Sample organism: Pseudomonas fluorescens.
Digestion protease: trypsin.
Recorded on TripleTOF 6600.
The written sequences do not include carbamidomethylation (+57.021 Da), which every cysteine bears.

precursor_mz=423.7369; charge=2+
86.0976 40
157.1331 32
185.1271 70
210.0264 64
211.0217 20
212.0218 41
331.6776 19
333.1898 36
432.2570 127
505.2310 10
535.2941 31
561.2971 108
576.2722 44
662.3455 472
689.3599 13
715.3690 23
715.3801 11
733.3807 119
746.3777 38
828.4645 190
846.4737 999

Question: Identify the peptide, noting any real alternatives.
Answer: LATEVASR - 0.99

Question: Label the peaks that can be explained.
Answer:
* 662.3455 = y6
* 432.2570 = y4
* 733.3807 = y7
* 561.2971 = y5
* 185.1271 = b2
* 86.0976 = imm L/I
* 333.1898 = y3
* 157.1331 = a2
* 715.3690 = y7-H2O
* 331.6776 = y6++

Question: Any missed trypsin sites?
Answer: None present.

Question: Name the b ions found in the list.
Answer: b2.